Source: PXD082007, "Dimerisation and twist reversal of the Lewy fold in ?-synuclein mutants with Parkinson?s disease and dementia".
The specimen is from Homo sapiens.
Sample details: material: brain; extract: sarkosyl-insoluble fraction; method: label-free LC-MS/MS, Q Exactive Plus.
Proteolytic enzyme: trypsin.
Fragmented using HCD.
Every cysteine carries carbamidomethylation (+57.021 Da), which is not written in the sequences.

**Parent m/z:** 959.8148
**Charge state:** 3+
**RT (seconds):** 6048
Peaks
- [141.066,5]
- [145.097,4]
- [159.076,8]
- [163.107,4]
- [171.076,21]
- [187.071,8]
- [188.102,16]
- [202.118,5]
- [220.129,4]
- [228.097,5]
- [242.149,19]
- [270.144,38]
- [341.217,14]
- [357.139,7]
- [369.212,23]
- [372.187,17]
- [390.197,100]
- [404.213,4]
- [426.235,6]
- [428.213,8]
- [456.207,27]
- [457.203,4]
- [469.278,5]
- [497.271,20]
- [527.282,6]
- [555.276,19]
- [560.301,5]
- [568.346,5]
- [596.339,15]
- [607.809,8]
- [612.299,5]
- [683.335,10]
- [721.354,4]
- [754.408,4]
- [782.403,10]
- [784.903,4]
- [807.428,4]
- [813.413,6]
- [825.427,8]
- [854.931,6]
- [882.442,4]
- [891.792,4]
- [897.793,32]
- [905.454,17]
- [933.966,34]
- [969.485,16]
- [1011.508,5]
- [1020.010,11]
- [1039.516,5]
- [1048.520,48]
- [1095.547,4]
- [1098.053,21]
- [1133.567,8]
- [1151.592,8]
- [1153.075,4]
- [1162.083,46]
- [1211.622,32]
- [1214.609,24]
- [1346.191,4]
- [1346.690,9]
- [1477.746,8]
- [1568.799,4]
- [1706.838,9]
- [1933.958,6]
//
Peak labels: -
Sequence: no reliable match